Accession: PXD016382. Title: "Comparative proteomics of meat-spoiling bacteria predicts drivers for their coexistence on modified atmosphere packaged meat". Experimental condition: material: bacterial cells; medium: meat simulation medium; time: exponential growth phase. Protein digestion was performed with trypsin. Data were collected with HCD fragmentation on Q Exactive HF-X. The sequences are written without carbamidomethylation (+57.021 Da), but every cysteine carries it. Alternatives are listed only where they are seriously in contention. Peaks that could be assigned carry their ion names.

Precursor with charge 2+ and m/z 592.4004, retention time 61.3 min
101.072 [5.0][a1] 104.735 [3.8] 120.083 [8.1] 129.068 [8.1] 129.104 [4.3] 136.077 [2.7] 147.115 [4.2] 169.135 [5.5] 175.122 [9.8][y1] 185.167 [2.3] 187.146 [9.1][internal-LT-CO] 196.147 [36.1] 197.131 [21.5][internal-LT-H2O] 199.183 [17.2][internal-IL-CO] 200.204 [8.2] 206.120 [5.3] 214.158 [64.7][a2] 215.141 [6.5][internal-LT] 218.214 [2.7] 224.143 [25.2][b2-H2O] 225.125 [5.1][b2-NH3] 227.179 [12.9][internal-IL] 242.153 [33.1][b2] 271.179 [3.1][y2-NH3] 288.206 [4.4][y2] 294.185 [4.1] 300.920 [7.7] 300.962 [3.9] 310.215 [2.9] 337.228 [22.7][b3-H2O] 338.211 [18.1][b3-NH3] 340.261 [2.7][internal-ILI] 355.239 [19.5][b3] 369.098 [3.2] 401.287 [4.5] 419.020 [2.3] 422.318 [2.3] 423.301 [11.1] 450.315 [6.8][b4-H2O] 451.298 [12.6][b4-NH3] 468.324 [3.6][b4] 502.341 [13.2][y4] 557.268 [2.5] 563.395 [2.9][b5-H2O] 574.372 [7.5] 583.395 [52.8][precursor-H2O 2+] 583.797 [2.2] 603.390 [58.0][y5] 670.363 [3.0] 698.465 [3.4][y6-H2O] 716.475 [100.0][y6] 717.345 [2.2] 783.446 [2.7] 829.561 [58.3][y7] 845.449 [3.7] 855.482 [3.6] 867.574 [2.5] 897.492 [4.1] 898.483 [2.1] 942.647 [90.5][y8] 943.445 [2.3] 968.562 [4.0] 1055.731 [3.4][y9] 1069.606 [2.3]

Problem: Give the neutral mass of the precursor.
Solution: A neutral mass of 1182.786 Da follows from (m/z − 1.00728) × 2.

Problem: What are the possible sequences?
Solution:
- QILILTTIIR: 0.99

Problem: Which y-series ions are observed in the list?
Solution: y1, y2, y4, y5, y6, y7, y8 and y9.

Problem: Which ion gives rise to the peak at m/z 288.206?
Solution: The peak at m/z 288.206 belongs to y2, i.e. the last 2 residues (IR), charge 1+.